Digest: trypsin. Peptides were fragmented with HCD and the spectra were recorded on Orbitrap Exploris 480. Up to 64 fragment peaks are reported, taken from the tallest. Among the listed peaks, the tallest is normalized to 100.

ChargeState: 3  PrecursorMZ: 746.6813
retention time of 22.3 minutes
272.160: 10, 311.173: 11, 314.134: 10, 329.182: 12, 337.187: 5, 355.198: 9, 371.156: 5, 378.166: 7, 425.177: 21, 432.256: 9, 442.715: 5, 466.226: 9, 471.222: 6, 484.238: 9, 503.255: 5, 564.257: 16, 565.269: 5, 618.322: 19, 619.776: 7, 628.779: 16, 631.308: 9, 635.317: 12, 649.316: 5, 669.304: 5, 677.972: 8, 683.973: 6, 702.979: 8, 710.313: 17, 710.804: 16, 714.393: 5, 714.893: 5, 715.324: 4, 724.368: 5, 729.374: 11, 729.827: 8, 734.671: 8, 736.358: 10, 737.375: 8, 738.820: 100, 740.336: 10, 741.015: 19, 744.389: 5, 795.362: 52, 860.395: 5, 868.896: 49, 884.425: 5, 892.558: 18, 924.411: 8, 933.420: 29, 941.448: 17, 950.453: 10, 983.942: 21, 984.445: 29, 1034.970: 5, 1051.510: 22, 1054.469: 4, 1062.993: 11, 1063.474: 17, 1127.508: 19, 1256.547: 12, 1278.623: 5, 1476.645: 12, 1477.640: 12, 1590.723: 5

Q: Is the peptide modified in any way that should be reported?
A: No, there is none to report.

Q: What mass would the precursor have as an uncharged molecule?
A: 2237.022 Da, i.e. (m/z − 1.00728) × 3.

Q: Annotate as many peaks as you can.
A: y4 = 432.256 | y6 +GE = 618.322 | y8 +HE = 884.425 | y8^2 = 442.715 | y9 +G = 941.448 | y9^2 = 471.222 | y11 +GE = 1127.508 | y11^2 = 564.257 | y12 +E = 1256.547 | y12^2 = 628.779 | y13^2 +Y = 710.313 | y14 +G = 1476.645 | y14^2 = 738.820 | y15^2 +L = 795.362 | y16^2 +F = 868.896 | y17^2 +E = 933.420 | y18^2 +T = 983.942 | b3 +LGT = 272.160 | b6 +TEF = 649.316 | y9-NH3 = 924.411 | y12-H2O^2 = 619.776 | y16-NH3^2 = 860.395 | y20-NH3^2 = 1054.469 | b4-H2O = 355.198 | b5-H2O = 484.238 | b6-H2O = 631.308 | b7-H2O = 744.389 | p-NH3^3 = 741.015 | internal TEF = 378.166 | y18^2 13C = 984.445 | y14 13C = 1477.640

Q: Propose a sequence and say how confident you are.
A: LGTTEFLGYEGEGHEGEGSIR
Assignment confidence: 0.99
Close rivals: none found

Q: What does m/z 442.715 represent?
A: The peak at m/z 442.715 is y8^2: the last 8 residues (HEGEGSIR), charge 2+.